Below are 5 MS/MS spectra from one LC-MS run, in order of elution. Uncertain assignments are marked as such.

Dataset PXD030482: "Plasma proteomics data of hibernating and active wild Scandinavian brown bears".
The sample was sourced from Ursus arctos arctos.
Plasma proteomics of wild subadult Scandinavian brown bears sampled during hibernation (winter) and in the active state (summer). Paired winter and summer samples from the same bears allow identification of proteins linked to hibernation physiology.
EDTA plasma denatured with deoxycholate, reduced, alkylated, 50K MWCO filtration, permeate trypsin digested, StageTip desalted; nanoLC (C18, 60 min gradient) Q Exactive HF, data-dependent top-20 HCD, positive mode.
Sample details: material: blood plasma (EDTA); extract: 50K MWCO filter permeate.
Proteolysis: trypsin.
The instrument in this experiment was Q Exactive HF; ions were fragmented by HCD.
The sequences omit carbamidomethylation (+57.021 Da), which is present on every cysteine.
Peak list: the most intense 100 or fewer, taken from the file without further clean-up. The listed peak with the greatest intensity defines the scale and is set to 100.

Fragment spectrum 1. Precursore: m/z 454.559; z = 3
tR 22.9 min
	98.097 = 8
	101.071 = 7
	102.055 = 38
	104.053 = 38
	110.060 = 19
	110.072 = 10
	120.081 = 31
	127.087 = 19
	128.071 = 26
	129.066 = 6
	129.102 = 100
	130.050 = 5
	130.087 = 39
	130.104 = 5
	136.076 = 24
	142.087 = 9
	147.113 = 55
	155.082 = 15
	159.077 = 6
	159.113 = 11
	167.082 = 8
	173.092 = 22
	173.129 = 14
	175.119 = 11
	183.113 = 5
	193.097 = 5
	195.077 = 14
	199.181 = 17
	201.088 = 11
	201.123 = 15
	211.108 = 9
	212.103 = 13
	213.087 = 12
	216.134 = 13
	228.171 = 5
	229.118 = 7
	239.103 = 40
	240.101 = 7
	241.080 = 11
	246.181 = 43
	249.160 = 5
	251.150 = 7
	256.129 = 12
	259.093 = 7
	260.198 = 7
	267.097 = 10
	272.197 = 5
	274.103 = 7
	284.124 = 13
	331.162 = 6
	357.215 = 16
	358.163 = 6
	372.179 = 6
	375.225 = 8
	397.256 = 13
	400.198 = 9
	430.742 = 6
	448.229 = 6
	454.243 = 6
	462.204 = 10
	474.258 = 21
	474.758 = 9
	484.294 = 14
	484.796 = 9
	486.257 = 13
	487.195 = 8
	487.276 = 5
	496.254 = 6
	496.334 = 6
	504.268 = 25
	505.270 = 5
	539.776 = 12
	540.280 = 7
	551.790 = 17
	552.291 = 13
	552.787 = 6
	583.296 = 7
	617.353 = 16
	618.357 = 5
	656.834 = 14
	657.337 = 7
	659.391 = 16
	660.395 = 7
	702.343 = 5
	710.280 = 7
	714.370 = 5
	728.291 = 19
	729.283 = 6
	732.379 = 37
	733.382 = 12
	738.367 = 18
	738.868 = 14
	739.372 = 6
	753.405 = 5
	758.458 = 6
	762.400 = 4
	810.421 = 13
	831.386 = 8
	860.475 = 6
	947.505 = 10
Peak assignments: 147.113 y1+ +K, 246.181 y2+ +V, 375.225 y3+ +E, 504.268 y4+ +E, 617.353 y5+ +L, 732.379 y6+ +D, 860.475 y7+ +K, 430.742 y7++, 947.505 y8+ +S, 474.258 y8++, 539.776 y9++ +M, 155.082 b1+ +[Delta:H(2)C(2)]-Q, 284.124 b2+ +E, 129.102 y1-H2O+, 130.087 y1-NH3+, 228.171 y2-H2O+, 357.215 y3-H2O+, 486.257 y4-H2O+, 714.370 y6-H2O+, 267.097 b2-NH3+, 728.291 b6-NH3+, 127.087 a1+, 256.129 a2+, 331.162 int(SKD), 358.163 int(DLE), 372.179 int(LEE), 462.204 int(MSKD), 101.071 imm Q, 102.055 imm E, 104.053 imm M, 130.104 y1-H2O+ isotope, 474.758 y8++ isotope, 505.270 y4+ isotope, 540.280 y9++ isotope, 618.357 y5+ isotope, 733.382 y6+ isotope
Proposed peptide: [Delta:H(2)C(2)]-QEMSKDLEEVK, good
PTMs: an acetaldehyde adduct on the N-terminus | Precursor neutral mass: 1360.655 Da

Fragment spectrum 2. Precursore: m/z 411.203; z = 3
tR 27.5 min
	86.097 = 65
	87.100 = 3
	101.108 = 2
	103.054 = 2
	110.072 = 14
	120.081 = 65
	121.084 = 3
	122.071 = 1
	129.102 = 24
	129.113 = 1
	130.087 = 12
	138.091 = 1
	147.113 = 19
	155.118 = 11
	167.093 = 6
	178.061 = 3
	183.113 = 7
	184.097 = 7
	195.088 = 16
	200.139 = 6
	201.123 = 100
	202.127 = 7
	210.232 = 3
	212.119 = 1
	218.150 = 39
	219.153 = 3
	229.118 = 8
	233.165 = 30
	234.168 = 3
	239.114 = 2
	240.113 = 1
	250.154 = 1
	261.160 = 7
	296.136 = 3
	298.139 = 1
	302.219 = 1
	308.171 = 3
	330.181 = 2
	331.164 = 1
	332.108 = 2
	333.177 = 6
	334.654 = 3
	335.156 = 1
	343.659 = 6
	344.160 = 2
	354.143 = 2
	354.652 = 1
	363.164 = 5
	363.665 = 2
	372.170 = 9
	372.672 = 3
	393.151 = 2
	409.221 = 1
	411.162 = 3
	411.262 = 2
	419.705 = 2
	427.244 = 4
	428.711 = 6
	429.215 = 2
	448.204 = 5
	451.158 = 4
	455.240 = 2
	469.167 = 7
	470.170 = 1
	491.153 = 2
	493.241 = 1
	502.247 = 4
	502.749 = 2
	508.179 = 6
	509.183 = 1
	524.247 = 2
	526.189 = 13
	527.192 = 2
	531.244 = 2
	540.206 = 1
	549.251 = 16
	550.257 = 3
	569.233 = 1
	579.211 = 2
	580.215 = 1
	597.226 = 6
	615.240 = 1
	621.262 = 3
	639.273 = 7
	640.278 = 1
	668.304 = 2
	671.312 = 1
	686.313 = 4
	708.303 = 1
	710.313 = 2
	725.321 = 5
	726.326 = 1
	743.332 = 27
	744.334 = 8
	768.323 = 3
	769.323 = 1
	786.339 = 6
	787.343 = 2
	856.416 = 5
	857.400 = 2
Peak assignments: 147.113 y1+ +K, 218.150 y2+ +A, 333.177 y3+ +D, 167.093 y3++, 448.204 y4+ +D, 549.251 y5+ +T, 686.313 y6+ +H, 343.659 y6++, 743.332 y7+ +G, 372.170 y7++, 856.416 y8+ +L, 428.711 y8++, 502.247 y9++ +F, 229.118 b2+ +N[Deamidated]L, 129.102 y1-H2O+, 130.087 y1-NH3+, 200.139 y2-H2O+, 531.244 y5-H2O+, 668.304 y6-H2O+, 334.654 y6-H2O++, 725.321 y7-H2O+, 363.164 y7-H2O++, 419.705 y8-H2O++, 493.241 y9-H2O++, 201.123 a2+, 195.088 int(GH), 233.165 int(LF-CO), 239.114 int(HT), 261.160 int(LF), 296.136 int(GHT), 308.171 int(LGH), 332.108 int(TDD), 354.143 int(HTD), 409.221 int(LGHT), 411.162 int(GHTD), 455.240 int(FLGH), 469.167 int(HTDD), 86.097 imm L/I, 101.108 imm K, 110.072 imm H, 120.081 imm F, 87.100 imm L/I isotope, 121.084 imm F isotope, 202.127 a2+ isotope, 219.153 y2+ isotope, 234.168 int(LF-CO) isotope, 335.156 y6-H2O++ isotope, 344.160 y6++ isotope, 363.665 y7-H2O++ isotope, 372.672 y7++ isotope, 429.215 y8++ isotope, 470.170 int(HTDD) isotope, 502.749 y9++ isotope, 550.257 y5+ isotope, 726.326 y7-H2O+ isotope, 744.334 y7+ isotope
Proposed peptide: N[Deamidated]LFLGHTDDAK, firm
PTMs: deamidation on N1 | Precursor neutral mass: 1230.587 Da

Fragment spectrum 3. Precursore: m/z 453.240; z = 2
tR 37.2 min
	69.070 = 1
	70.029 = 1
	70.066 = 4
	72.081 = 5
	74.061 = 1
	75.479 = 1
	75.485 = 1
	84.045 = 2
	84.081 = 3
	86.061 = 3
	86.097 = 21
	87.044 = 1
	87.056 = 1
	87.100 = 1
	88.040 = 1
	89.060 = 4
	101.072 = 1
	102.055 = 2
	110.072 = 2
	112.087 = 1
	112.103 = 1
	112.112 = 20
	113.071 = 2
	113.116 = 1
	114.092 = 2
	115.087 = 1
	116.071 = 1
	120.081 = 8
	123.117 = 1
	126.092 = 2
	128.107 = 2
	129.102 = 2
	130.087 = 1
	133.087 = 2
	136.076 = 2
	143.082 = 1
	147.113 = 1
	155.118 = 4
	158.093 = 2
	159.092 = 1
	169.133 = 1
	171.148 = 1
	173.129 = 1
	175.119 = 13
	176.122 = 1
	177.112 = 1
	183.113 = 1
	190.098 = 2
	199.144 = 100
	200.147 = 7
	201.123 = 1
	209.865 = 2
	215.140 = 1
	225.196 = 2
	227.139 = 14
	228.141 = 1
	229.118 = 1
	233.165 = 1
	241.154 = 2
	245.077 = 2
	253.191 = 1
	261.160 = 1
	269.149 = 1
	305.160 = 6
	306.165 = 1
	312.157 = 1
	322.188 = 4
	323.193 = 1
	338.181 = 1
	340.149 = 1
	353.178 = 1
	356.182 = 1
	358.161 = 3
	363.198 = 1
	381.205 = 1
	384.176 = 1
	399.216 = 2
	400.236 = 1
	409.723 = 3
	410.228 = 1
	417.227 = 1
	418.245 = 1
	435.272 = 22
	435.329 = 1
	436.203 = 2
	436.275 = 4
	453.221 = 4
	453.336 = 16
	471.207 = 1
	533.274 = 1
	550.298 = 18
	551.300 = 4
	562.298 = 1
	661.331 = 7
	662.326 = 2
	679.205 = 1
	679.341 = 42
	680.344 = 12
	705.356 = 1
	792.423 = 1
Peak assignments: 175.119 y1+ +R, 322.188 y2+ +F, 435.272 y3+ +L, 550.298 y4+ +D, 679.341 y5+ +E, 792.423 y6+ +L, 227.139 b2+ +[Delta:H(2)C(2)]-SL, 356.182 b3+ +E, 471.207 b4+ +D, 158.093 y1-NH3+, 305.160 y2-NH3+, 418.245 y3-NH3+, 533.274 y4-NH3+, 661.331 y5-H2O+, 86.061 a1+, 199.144 a2+, 201.123 int(DL-CO), 229.118 int(DL), 233.165 int(LF-CO), 245.077 int(ED), 261.160 int(LF), 340.149 int(LED-H2O), 358.161 int(LED), 84.045 imm E-H2O, 86.097 imm L/I, 88.040 imm D, 102.055 imm E, 112.087 imm R-NH3, 120.081 imm F, 87.100 imm L/I isotope, 176.122 y1+ isotope, 200.147 a2+ isotope, 228.141 b2+ isotope, 306.165 y2-NH3+ isotope, 323.193 y2+ isotope, 436.275 y3+ isotope, 551.300 y4+ isotope, 680.344 y5+ isotope
Proposed peptide: [Delta:H(2)C(2)]-SLEDLFR, good
PTMs: an acetaldehyde adduct on the N-terminus | Precursor neutral mass: 904.465 Da

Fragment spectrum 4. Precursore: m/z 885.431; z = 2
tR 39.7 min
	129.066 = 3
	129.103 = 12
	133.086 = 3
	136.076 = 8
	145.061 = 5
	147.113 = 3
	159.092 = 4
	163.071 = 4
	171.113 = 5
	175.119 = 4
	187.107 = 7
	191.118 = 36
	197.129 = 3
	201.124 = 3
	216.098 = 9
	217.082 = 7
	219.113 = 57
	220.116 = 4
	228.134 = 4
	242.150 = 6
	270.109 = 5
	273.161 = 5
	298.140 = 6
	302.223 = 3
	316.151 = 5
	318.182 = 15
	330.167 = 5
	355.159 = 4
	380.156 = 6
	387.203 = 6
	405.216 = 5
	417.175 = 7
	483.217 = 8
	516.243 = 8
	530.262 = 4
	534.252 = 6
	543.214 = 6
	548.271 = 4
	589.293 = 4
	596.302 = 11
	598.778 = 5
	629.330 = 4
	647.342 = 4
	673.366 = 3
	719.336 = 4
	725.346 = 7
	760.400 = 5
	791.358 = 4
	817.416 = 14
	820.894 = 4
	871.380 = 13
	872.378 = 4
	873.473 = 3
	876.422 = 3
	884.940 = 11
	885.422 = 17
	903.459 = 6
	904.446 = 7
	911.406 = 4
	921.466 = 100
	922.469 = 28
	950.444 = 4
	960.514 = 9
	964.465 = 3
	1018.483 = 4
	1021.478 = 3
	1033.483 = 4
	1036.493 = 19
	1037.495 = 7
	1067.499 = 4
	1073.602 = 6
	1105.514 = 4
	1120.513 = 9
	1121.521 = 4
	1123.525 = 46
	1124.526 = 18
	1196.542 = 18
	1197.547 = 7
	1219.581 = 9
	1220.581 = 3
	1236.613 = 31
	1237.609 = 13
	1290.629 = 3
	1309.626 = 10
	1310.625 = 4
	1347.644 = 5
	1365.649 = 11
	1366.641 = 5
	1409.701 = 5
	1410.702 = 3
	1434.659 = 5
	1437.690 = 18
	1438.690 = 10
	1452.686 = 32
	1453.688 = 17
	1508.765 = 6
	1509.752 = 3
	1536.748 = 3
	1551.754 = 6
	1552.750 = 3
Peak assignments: 163.071 y2+ +GS, 725.346 y7+, 921.466 y9+ +PV, 1036.493 y10+ +D, 1123.525 y11+ +S, 1236.613 y12+ +L, 1365.649 y13+ +E, 1452.686 y14+ +S, 1551.754 y15+ +V, 219.113 b2+ +AF, 318.182 b3+ +V, 405.216 b4+ +S, 534.252 b5+ +E, 647.342 b6+ +L, 1196.542 b11+, 1309.626 b12+ +L, 1437.690 b13+ +Q, 1536.748 b14+ +V, 145.061 y2-H2O+, 216.098 y3-H2O+, 903.459 y9-H2O+, 904.446 y9-NH3+, 1018.483 y10-H2O+, 1105.514 y11-H2O+, 1219.581 y12-NH3+, 1347.644 y13-H2O+, 1434.659 y14-H2O+, 387.203 b4-H2O+, 516.243 b5-H2O+, 629.330 b6-H2O+, 191.118 a2+, 1409.701 a13+, 1508.765 a14+, 876.422 precursor-H2O++, 129.066 int(AG), 171.113 int(VA), 187.107 int(VS), 197.129 int(PV), 201.124 int(LS), 217.082 int(SE), 228.134 int(QV), 242.150 int(LQ), 298.140 int(VSE-H2O), 316.151 int(VSE), 330.167 int(SEL), 589.293 int(PVE[Cation:Na]LQ), 220.116 b2+ isotope, 922.469 y9+ isotope, 1037.495 y10+ isotope, 1124.526 y11+ isotope, 1197.547 b11+ isotope, 1220.581 y12-NH3+ isotope, 1237.609 y12+ isotope, 1310.625 b12+ isotope, 1366.641 y13+ isotope, 1410.702 a13+ isotope, 1438.690 b13+ isotope, 1453.688 y14+ isotope, 1552.750 y15+ isotope
Proposed peptide: AFVSELSDPVELQVAGS + a sodium ion in place of a proton (+21.982 Da) (site open), good
Precursor neutral mass: 1768.847 Da

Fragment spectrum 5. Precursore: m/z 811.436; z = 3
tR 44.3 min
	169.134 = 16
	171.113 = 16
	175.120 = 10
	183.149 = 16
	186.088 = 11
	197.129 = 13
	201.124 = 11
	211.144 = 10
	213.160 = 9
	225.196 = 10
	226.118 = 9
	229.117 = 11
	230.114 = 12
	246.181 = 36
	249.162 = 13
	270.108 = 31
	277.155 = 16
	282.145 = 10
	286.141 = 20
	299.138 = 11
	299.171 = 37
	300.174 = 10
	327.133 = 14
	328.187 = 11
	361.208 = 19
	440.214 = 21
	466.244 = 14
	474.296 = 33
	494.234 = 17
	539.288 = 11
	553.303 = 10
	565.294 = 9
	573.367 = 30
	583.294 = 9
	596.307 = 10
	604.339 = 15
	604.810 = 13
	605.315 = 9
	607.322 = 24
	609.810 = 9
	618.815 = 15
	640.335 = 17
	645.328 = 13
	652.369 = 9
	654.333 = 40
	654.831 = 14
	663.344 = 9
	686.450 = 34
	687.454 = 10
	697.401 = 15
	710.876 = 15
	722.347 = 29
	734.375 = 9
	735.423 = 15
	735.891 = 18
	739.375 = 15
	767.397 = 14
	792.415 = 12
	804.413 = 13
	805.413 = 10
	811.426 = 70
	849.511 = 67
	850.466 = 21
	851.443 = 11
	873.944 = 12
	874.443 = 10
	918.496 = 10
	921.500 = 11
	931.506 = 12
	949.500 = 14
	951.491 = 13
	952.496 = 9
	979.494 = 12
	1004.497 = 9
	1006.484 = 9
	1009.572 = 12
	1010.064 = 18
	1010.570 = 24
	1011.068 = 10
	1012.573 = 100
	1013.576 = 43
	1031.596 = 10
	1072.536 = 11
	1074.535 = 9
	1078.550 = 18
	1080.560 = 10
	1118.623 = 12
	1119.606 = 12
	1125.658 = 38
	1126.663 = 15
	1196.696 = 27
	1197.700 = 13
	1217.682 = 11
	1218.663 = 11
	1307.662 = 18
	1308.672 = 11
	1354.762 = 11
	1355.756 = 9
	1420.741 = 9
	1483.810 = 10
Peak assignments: none
Proposed peptide: no peptide assigned
Precursor neutral mass: 2431.286 Da